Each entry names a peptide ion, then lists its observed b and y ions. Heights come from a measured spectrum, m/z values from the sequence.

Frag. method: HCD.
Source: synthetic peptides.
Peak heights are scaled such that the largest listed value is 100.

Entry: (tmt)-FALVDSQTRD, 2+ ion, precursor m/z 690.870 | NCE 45
290.146,18 [y2] 377.239,80 [b1]
391.194,9 [y3] 448.276,93 [b2]
561.360,100 [b3] 606.284,94 [y5]
660.428,24 [b4] 721.311,8 [y6]
775.455,50 [b5] 862.487,10 [b6]
933.464,9 [y8] 1004.501,8 [y9]

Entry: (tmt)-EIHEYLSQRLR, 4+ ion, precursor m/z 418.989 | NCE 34
175.119,29 [y1] 222.656,2 [y3 2+]
286.685,2 [y4 2+] 288.203,8 [y2]
305.182,34 [b3 2+] 330.201,10 [y5 2+]
359.213,61 [b1] 369.703,24 [b4 2+]
386.743,22 [y6 2+] 401.219,30 [y9 3+]
438.914,8 [y10 3+] 444.304,18 [y3]
451.234,11 [b5 2+] 468.275,77 [y7 2+]
472.297,75 [b2] 500.279,1 [b10 3+]
532.796,100 [y8 2+] 601.325,11 [y9 2+]
609.356,9 [b3] 657.867,2 [y10 2+]
659.395,2 [y5] 738.398,2 [b4]

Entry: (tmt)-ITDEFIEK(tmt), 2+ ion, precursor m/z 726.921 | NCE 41
343.254,51 [b1] 376.276,57 [y1]
444.302,17 [b2] 505.318,42 [y2]
559.329,100 [b3] 618.402,20 [y3]
688.371,72 [b4] 765.471,14 [y4]
835.440,39 [b5] 894.513,13 [y5]
948.524,10 [b6] 1009.540,4 [y6]
1077.567,6 [b7] 1110.588,9 [y7]